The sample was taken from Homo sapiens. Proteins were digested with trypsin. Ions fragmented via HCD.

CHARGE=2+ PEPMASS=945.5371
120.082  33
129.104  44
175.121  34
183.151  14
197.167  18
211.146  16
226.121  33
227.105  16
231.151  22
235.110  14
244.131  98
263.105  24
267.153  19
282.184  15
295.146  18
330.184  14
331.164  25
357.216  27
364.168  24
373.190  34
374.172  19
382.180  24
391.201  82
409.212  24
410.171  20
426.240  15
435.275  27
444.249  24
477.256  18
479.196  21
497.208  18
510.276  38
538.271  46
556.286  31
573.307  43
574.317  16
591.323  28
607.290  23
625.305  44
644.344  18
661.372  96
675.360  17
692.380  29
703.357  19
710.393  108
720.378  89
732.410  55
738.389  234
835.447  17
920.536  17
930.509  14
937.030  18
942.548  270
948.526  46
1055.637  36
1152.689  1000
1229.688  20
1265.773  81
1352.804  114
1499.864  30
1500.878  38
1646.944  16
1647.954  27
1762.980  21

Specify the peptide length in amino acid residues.
16 residues long.

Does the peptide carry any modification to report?
No, there is none to report.

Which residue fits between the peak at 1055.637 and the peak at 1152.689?
Gap 97.052: proline (P), residue mass 97.053.

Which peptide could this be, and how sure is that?
KDFFSLPLPLAPEFIR (0.99)

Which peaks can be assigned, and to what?
imm. F	120.082
y1	175.121
int LP-28	183.151
int LP	211.146
b2-18	226.121
b2-17	227.105
int FS	235.110
b2	244.131
int DF	263.105
int FF-28	267.153
int PLA	282.184
int FF	295.146
int FFS-18	364.168
b3-18	373.190
b3-17	374.172
int FFS	382.180
b3	391.201
int DFF	410.171
y3	435.275
int DFFS	497.208
a4	510.276
b4	538.271
b5-18	607.290
b5	625.305
y5-17	644.344
y5	661.372
a6	710.393
b6-18	720.378
y6	732.410
b6	738.389
b7	835.447
a8	920.536
b8-18	930.509
precursor-17^2	937.030
y8	942.548
b8	948.526
y9	1055.637
y10	1152.689
y11	1265.773
y12	1352.804
y13	1499.864
y13 iso1	1500.878
y14	1646.944
y14 iso1	1647.954

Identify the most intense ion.
The signal at m/z 1152.689 corresponds to y10, namely the last 10 residues (PLPLAPEFIR), charge 1+.

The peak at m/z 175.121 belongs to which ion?
m/z 175.121 is y1: the last residue (R), charge 1+.

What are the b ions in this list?
b2, b3, b4, b5, b6, b7 and b8.